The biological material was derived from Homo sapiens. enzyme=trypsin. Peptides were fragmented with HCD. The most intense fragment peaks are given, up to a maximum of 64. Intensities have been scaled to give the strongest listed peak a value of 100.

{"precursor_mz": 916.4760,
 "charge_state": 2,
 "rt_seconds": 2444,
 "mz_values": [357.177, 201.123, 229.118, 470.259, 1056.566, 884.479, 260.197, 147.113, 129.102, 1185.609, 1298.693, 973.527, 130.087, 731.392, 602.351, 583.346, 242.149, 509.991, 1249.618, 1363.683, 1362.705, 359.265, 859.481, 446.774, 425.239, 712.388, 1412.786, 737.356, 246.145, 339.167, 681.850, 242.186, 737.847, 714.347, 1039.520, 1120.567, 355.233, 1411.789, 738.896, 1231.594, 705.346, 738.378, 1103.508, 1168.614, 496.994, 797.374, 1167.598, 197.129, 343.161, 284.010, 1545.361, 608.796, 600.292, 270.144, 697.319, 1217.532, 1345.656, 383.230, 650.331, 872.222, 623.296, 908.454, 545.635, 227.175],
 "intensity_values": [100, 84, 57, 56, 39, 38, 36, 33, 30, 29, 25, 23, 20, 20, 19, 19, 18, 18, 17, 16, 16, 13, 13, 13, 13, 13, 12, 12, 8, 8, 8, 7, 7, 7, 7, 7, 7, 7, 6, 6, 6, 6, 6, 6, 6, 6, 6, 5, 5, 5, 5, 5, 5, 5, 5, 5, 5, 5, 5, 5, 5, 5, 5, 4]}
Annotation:
- y1, 147.113
- y2, 260.197
- y3, 359.265
- y5, 602.351
- y6, 731.392
- y7, 859.481
- y8, 973.527
- y9, 1120.567
- y10, 1249.618
- y11, 1362.705
- y11++, 681.850
- b2, 229.118
- b3, 357.177
- b4, 470.259
- b5, 583.346
- b6, 712.388
- b12++, 737.356
- y1-H2O, 129.102
- y1-NH3, 130.087
- y2-H2O, 242.186
- y9-CH4SO, 1056.566
- y10-CH4SO, 1185.609
- y10-H2O, 1231.594
- y11-CH4SO, 1298.693
- y11-NH3, 1345.656
- b3-H2O, 339.167
- a2, 201.123
- p-CH4SO++, 884.479
- internal LL, 227.175
- internal LQ, 242.149
- internal NEV, 343.161
- internal LQL, 355.233
Peptide candidates:
* DLQLLEM[Oxidation]NKENEVLK (0.99)
Molecular formula: C78H134N20O28S
Bond coverage: 12 of 14
Source protein: Coiled-coil domain-containing protein 68 (CCDC68, Q9H2F9)
Position in protein: 99-113
Species: Homo sapiens
Neutral mass: 1830.937 Da
Residues the ladder does not order: D1-L2, N11-E12